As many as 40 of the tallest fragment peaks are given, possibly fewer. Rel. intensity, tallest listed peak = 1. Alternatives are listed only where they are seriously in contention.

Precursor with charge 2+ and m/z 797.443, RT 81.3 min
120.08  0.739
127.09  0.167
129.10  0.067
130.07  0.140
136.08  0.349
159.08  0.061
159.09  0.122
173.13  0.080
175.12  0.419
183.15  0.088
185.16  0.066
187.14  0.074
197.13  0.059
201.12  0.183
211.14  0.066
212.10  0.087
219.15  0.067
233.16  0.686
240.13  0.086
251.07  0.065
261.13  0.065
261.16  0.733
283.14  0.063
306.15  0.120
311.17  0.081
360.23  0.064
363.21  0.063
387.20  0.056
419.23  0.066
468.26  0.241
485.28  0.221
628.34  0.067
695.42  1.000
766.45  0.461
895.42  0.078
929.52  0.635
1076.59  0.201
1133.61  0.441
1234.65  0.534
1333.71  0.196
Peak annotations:
y1 +R: 175.12
y4 +PNV: 485.28
y6 +PL: 695.42
y7 +A: 766.45
y8 +Y: 929.52
y9 +F: 1076.59
y10 +G: 1133.61
y11 +T: 1234.65
y12 +V: 1333.71
b2 +LF: 261.16
b3 +V: 360.23
y4-17: 468.26
a2: 233.16
int TG: 159.08
int VT-28: 173.13
int PL-28: 183.15
int VT: 201.12
int PL: 211.14
int PN: 212.10
int TGF: 306.15
int PNV: 311.17
imm(F): 120.08
imm(Y): 136.08
Shortlist:
  LFVTGFYAPLPNVR [high]
PTMs: none | Matched intensity: 85% | Backbone bonds with an ion: 9 of 13 | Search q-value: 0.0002

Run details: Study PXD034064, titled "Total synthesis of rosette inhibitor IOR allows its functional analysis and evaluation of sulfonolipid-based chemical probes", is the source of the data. Protein digestion was performed with trypsin.